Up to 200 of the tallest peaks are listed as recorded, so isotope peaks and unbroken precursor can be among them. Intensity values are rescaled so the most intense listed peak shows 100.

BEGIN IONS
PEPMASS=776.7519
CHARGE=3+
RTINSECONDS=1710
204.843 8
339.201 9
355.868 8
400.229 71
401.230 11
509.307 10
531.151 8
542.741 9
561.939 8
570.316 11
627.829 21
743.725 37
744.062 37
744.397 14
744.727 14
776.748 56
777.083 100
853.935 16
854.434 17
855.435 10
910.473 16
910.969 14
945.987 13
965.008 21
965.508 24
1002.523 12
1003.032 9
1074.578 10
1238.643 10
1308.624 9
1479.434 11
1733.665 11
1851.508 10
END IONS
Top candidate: VPQLAIHLSDDRKGVSPDPQR (90%)
Modified residues: none | Chemical formula: C100H166N32O32 | Calculated mass: 2327.2346 Da | Bonds covered: 8 of 20 | Source protein: Probable M18 family aminopeptidase 2 (apeB, I7FLC6) | Position in protein: 147-167 | Protein's organism: Mycolicibacterium smegmatis | Neutral mass: 2327.234 Da
Annotation: 339.201 is internal PQL, 400.229 is y(3), 401.230 is y(3) isotope, 509.307 is b(5), 570.316 is y(10)++, 627.829 is y(11)++, 743.725 is y(20)+++, 744.062 is y(20)+++ isotope, 744.397 is y(20)+++ 2nd isotope, 744.727 is y(20)+++ 3rd isotope, 776.748 is precursor+++, 777.083 is precursor+++ isotope, 853.935 is y(15)++, 854.434 is y(15)++ isotope, 910.473 is y(16)++, 910.969 is y(16)++ isotope, 945.987 is y(17)++, 965.008 is b(18)++, 965.508 is b(18)++ isotope, 1002.523 is y(18)++, 1003.032 is y(18)++ isotope, 1074.578 is b(10)

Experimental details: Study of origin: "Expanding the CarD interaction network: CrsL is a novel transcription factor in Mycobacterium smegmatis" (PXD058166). The sample was sourced from Mycolicibacterium smegmatis. Anti-FLAG M2 resin immunoprecipitation from lysates, elution with 3x FLAG peptide, tryptic digestion; nanoLC on Acclaim PepMap100 50 cm column coupled to Orbitrap Fusion Lumos, label-free. Experimental condition: material: cells; genotype: ApeB-FLAG; treatment: anhydrotetracycline induction; dose: 10 ng/mL anhydrotetracycline; time: exponential phase (6 h); medium: Middlebrook 7H9 with 0.2% glycerol and 0.05% Tween 80; extract: anti-FLAG immunoprecipitation eluate. Digested with trypsin. Tandem mass spectra were obtained on Orbitrap Fusion Lumos by means of HCD fragmentation.